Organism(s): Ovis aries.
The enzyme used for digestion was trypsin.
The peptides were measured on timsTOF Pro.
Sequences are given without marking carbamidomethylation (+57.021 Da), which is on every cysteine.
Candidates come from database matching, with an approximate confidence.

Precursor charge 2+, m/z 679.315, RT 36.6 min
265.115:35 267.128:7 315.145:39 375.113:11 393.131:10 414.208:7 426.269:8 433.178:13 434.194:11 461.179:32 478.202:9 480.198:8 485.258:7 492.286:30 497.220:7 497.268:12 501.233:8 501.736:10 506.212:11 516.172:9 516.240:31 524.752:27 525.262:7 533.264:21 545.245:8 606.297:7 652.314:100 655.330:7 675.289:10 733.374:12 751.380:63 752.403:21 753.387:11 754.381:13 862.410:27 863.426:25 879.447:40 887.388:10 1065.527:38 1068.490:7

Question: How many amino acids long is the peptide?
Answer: 10 amino acid residues.

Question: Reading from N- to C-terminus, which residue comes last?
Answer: Lysine (K)

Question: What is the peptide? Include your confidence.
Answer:
* EYWQVCTMLK	very strong

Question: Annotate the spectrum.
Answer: y4 (492.286) | y5 (652.314) | y6 (751.380) | y7 (879.447) | y8 (1065.527) | y8++ (533.264) | y6-H2O (733.374) | y7-NH3 (862.410) | y8-NH3++ (524.752) | b3-H2O (461.179) | a2 (265.115) | internal-WQ (315.145) | internal-CTML (506.212)

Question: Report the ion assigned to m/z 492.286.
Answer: The ion observed at m/z 492.286 is y4. It represents the last 4 residues (TMLK), charge 1+.

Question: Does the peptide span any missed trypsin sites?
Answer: Missed cleavages: none.

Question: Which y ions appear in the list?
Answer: y4, y5, y6, y7 and y8.

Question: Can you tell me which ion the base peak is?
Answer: Ion y5 is the peak at m/z 652.314: the last 5 residues (CTMLK), charge 1+.